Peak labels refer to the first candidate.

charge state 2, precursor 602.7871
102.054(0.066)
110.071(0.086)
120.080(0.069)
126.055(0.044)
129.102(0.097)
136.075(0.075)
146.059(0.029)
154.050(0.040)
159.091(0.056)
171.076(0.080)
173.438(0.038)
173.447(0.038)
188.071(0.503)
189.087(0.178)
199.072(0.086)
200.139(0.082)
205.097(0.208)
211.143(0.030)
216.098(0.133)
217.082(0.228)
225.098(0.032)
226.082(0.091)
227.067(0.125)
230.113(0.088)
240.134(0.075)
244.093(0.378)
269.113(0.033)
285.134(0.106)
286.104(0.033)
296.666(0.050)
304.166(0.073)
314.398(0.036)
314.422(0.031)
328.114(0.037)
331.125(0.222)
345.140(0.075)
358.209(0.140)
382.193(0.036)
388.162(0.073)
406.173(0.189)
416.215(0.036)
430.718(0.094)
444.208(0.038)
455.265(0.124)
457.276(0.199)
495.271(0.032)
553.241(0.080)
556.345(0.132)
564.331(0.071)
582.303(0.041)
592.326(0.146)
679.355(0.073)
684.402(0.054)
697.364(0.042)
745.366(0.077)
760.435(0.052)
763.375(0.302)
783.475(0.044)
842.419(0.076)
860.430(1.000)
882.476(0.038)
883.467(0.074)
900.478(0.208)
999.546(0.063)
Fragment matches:
269.113: y2 +SY
406.173: y3 +H
553.241: y4 +F
763.375: y6 +PL
382.193: y6^2
860.430: y7 +P
430.718: y7^2
244.093: b2 +NE
345.140: b3 +T
388.162: y3-18
745.366: y6-18
842.419: y7-18
226.082: b2-18
227.067: b2-17
328.114: b3-17
216.098: a2
211.143: PL internal
225.098: HS internal
285.134: FH internal
455.265: PPLF internal
495.271: PLFH internal
582.303: PLFHS internal
592.326: PPLFH internal
679.355: PPLFHS internal
102.054: immonium E
110.071: immonium H
120.080: immonium F
136.075: immonium Y
Call: NETPPLFHSY
Estimated confidence: 99%
Other contenders: none
Molecular formula: C56H77N13O17
Monoisotopic mass: 1203.5560 Da
Error: +3.0 ppm
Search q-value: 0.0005
Taxon: Homo sapiens
Measured neutral mass: 1203.560 Da
Order taken from the database: N1-E2, P5-L6, S9-Y10

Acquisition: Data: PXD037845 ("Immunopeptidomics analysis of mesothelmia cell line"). Organism(s): Homo sapiens. No protease was added before measurement. Spectrometer: Orbitrap Fusion.